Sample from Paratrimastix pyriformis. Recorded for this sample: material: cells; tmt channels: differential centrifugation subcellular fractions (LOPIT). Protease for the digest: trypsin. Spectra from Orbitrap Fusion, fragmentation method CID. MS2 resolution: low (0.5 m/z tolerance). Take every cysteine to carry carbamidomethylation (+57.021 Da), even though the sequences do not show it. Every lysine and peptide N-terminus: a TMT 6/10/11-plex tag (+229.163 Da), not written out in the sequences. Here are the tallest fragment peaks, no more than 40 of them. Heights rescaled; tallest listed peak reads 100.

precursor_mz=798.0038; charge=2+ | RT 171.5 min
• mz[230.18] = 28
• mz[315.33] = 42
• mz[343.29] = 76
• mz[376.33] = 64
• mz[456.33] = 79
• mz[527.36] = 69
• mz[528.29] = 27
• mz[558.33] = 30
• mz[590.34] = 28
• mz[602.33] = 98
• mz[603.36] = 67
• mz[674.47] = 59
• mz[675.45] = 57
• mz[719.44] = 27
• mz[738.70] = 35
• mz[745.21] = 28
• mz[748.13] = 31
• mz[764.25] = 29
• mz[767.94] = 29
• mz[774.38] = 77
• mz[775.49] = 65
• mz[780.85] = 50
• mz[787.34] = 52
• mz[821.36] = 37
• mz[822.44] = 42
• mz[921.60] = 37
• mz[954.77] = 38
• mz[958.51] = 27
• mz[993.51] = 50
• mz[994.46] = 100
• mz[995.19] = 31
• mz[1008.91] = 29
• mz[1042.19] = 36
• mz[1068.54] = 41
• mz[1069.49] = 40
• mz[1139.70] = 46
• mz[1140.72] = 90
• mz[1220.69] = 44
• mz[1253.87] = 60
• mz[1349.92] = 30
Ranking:
- LIAFFGDLLK (99%)
Modified residues: only the fixed ones; Formula: C73[13C]8H129N13[15N]2O17; Calculated monoisotopic mass: 1593.9900 Da; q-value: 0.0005; Precursor neutral mass: 1593.993 Da; Residues the ladder does not order: G6-D7
Annotated peaks:
mz,ion
315.33,a1
343.29,b1
376.33,y1
456.33,b2
527.36,b3
528.29,b3 M+1
602.33,y3
674.47,b4
774.38,y5
821.36,b5
921.60,y6
993.51,b7
1068.54,y7
1139.70,y8